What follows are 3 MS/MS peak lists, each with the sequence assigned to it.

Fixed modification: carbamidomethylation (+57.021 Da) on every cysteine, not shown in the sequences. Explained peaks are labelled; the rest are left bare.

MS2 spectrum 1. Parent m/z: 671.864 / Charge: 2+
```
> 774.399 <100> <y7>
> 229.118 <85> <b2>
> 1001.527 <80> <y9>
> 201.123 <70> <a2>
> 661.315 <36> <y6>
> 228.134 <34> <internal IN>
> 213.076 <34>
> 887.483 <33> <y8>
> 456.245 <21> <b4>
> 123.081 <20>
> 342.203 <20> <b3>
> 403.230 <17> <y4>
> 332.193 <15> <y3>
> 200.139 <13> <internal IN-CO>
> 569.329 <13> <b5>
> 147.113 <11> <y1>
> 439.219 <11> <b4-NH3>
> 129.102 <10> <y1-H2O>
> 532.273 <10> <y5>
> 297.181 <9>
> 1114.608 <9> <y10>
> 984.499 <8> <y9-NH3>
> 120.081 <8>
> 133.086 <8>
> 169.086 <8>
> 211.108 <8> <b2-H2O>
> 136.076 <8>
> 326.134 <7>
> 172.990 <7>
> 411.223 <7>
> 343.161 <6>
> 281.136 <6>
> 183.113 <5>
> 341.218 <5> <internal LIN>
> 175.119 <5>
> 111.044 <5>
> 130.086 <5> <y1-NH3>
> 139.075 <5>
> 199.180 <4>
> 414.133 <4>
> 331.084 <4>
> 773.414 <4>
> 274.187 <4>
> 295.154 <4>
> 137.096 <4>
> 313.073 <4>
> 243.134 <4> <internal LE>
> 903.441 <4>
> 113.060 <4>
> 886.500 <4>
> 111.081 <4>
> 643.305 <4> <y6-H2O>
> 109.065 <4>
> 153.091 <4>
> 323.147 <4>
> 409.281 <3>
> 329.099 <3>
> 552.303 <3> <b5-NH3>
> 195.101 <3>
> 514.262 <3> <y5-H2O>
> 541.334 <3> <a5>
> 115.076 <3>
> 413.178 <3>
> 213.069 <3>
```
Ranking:
1. DLINILEEAGQK (confidence 99%)
Share of listed intensity explained: 73% | Measured neutral mass: 1341.713 Da | Stretches of unproven order: D1-L2, G10-Q11

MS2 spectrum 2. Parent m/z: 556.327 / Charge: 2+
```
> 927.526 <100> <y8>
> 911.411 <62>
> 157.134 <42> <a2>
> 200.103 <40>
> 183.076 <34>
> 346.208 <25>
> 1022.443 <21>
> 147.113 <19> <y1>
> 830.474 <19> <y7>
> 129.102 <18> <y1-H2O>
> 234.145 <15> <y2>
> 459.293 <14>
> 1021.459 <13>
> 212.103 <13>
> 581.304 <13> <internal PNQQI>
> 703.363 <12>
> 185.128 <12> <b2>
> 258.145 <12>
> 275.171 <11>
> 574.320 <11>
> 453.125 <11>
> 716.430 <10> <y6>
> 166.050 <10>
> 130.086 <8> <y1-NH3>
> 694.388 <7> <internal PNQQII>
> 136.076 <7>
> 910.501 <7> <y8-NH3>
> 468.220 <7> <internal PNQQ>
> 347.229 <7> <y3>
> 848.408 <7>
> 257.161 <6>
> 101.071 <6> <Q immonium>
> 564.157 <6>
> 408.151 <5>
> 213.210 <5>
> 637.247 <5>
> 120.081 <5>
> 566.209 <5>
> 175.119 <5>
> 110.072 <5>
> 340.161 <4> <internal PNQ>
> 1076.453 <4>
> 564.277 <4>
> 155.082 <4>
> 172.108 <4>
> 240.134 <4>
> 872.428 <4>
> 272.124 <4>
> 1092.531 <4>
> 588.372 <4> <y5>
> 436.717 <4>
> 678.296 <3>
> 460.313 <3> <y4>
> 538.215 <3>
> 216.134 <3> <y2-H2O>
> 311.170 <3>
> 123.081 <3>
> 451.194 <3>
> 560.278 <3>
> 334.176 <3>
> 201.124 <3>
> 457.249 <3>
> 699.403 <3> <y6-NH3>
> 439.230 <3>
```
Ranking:
1. AIPNQQIISK (confidence 99%)
Share of listed intensity explained: 42% | Measured neutral mass: 1110.639 Da | Stretches of unproven order: A1-I2

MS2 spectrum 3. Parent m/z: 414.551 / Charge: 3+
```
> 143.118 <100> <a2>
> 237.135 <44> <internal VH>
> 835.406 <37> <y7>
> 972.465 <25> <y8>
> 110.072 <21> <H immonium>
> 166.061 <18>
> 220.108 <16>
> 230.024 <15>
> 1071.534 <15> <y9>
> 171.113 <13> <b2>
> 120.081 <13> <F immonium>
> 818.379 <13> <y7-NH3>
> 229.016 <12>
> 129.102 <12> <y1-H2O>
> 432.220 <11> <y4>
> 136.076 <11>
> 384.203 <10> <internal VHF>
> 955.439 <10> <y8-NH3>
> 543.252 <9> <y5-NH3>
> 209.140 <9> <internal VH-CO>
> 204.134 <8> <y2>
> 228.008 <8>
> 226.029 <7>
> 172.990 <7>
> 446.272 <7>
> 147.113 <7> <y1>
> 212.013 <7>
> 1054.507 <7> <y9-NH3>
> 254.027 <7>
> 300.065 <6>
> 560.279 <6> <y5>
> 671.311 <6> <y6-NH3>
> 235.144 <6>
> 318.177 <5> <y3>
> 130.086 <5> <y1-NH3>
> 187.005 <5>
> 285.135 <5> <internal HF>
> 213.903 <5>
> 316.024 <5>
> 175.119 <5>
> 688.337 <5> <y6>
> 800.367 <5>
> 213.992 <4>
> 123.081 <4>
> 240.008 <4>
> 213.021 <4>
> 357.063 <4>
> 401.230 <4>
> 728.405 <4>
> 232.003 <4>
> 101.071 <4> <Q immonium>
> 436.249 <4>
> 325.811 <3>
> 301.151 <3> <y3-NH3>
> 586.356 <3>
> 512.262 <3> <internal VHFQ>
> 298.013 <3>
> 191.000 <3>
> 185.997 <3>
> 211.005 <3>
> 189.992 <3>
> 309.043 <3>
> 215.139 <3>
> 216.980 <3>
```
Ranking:
1. GLVHFQQNNGK (confidence 99%)
Share of listed intensity explained: 65% | Measured neutral mass: 1240.631 Da | Stretches of unproven order: G1-L2

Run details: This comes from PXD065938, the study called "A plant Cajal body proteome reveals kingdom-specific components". The sample originates from Nicotiana benthamiana. Digested with trypsin. Fragment peaks have been charge-reduced to 1+ wherever their charge could be determined.